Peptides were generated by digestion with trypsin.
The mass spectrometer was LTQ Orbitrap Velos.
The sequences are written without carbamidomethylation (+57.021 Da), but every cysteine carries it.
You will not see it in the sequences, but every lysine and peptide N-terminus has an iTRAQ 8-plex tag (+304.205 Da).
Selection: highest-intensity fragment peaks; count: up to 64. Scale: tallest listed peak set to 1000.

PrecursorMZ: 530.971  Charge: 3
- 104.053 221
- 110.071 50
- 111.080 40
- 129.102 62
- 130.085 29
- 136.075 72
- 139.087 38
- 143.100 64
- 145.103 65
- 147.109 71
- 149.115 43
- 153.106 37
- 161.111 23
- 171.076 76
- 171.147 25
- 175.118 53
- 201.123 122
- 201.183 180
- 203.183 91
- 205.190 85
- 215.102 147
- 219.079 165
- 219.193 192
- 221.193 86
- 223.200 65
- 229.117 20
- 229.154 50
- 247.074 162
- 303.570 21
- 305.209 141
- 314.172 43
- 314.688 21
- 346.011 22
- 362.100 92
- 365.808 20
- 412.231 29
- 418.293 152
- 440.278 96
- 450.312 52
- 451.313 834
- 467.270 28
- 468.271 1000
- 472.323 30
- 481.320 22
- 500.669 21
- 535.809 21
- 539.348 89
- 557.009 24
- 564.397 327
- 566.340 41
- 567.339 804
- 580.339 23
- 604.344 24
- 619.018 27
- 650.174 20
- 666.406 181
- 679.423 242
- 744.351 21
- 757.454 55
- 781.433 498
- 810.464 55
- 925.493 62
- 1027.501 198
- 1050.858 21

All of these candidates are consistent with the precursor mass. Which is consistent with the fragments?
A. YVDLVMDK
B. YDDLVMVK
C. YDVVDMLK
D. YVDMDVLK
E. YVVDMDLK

Answer: E

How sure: 99%
Matched peaks: b1 at 468.271; y1 at 451.313; b2 at 567.339; b4 at 781.433; y2 at 564.397; y3 at 679.423; M immonium at 104.053; b6 at 1027.501; b3 at 666.406; int. DM-CO at 219.079; int. DM at 247.074; int. VD at 215.102; tag ion at 305.209; int. DL-CO at 201.123; a1 at 440.278; int. DMD at 362.100; a2 at 539.348; Y immonium at 136.075; y5 at 925.493; y4 at 810.464; int. DL at 229.117